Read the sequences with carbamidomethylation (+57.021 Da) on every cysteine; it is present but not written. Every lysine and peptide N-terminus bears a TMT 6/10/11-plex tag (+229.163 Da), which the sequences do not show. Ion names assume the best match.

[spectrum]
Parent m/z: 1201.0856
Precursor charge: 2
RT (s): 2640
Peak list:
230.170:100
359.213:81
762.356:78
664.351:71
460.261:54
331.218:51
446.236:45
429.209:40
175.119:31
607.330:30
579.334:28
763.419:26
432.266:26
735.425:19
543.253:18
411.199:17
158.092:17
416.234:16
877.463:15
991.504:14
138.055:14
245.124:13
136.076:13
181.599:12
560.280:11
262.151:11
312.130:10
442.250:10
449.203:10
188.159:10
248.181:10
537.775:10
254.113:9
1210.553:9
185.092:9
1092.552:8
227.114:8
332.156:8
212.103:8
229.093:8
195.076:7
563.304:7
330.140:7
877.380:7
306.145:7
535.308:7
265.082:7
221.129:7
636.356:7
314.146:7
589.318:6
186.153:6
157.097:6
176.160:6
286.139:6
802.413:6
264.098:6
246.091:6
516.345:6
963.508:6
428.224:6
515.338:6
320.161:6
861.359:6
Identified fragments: 175.12 [y1] | 262.15 [y2] | 446.24 [y4] | 560.28 [y5] | 762.36 [y7] | 877.38 [y8] | 1210.55 [y11] | 359.21 [b1] | 460.26 [b2] | 607.33 [b3] | 664.35 [b4] | 763.42 [b5] | 877.46 [b6] | 991.50 [b7] | 1092.55 [b8] | 158.09 [y1-17] | 245.12 [y2-17] | 332.16 [y3-17] | 428.22 [y4-18] | 429.21 [y4-17] | 543.25 [y5-17] | 442.25 [b2-18] | 589.32 [b3-18] | 331.22 [a1] | 432.27 [a2] | 579.33 [a3] | 636.36 [a4] | 735.43 [a5] | 963.51 [a7] | 157.10 [int GV] | 185.09 [int PS] | 212.10 [int NP] | 229.09 [int NN] | 246.09 [int MN] | 286.14 [int GID] | 306.15 [int TFG] | 312.13 [int NNT-18] | 320.16 [int VYG] | 330.14 [int NNT] | 449.20 [int YGID] | 136.08 [immonium Y] | 230.17 [tag ion]
Peptide call: ETFGVNNTVYGIDAMNPSSR (confidence 99%)
Monoisotopic mass: 2400.1583 Da; Precursor error: -0.7 ppm; Intensity explained: 83%; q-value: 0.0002; Species: Rattus norvegicus; Neutral mass: 2400.157 Da; Order not fixed by the main ion series: Y10-I12, A14-M15, P17-S18

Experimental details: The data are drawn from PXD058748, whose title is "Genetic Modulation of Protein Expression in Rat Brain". In terms of species, the sample is from Rattus norvegicus. Enzymatic digestion was performed using trypsin. The instrument in this experiment was Orbitrap Fusion; ions were fragmented by HCD.